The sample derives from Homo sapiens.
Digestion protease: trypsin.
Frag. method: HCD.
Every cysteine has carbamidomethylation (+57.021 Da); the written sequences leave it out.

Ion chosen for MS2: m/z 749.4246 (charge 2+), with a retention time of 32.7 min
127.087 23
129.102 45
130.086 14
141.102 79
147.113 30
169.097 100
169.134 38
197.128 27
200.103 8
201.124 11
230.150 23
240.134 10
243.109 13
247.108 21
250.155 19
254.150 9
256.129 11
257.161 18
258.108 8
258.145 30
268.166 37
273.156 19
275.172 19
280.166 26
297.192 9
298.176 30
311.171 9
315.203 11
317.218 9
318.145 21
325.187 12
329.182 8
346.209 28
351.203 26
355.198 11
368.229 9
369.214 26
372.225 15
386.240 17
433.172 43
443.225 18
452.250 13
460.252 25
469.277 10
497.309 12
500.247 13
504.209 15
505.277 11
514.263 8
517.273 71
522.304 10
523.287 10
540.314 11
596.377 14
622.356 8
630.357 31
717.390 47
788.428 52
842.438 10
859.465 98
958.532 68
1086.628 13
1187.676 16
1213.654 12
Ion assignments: [(129.102, "y1-H2O"), (130.086, "y1-NH3"), (147.113, "y1"), (169.134, "int PV-CO"), (197.128, "int PV"), (200.103, "int AQ"), (201.124, "int VT"), (230.150, "int TK"), (243.109, "int GNA"), (257.161, "y2-H2O"), (258.145, "y2-NH3"), (275.172, "y2"), (280.166, "int PVT-H2O"), (298.176, "int PVT"), (311.171, "b3"), (329.182, "y3-NH3"), (346.209, "y3"), (443.225, "y4-NH3"), (460.252, "y4"), (500.247, "y5-NH3"), (517.273, "y5"), (522.304, "b5-H2O"), (523.287, "b5-NH3"), (540.314, "b5"), (596.377, "int PVTKVA"), (622.356, "b6-NH3"), (630.357, "y6"), (717.390, "y7"), (788.428, "y8"), (842.438, "y9-NH3"), (859.465, "y9"), (958.532, "y10"), (1086.628, "y11"), (1187.676, "y12")]
Potential peptides:
1) (carb)-APVTKVAASIGNAQK [70%]
2) APVTK(carb)VAASIGNAQK [30%]
Localization is not certain.
Taxon: Homo sapiens